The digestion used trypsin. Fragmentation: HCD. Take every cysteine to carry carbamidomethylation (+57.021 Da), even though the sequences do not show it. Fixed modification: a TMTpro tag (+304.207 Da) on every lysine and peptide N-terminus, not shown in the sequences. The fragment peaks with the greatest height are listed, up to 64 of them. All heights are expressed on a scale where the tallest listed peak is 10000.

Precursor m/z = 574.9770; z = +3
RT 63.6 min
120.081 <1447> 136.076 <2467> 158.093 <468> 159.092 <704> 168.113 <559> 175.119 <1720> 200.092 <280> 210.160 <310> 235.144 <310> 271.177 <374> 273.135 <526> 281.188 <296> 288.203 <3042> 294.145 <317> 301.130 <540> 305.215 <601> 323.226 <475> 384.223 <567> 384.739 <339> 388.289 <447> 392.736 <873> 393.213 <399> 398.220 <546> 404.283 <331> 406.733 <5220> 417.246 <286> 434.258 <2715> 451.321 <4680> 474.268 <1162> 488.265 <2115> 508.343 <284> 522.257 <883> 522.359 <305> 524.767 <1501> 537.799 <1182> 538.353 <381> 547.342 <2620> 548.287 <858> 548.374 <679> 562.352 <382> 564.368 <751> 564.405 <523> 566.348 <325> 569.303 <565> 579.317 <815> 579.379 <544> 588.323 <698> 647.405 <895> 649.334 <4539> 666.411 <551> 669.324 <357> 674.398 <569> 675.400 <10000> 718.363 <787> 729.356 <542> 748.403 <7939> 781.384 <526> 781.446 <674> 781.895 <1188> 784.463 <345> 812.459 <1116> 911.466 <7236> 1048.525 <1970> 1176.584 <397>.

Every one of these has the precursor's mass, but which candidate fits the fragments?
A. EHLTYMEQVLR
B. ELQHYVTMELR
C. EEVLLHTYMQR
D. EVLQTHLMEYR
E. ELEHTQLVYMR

ELQHYVTMELR, choice B. A count of matched b and y ions gives 4 for A, 19 for B, 2 for C, 2 for D and 4 for E.

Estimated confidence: near certain, 99%
Annotation: y1 (175.119), y2 (288.203), y3 (417.246), y4 (548.287), y5 (649.334), y6 (748.403), y7 (911.466), y8 (1048.525), y8++ (524.767), y9 (1176.584), b1 (434.258), b2 (547.342), b3 (675.400), b4 (812.459), b4++ (406.733), b5++ (488.265), b6++ (537.799), b7++ (588.323), b9++ (718.363), y1-NH3 (158.093), y2-NH3 (271.177), b4-NH3++ (398.220), b7-H2O++ (579.317), a3 (647.405), a4 (784.463), precursor-NH3+++ (569.303), internal HY-CO (273.135), internal HY (301.130), imm Y (136.076), intact tag (305.215)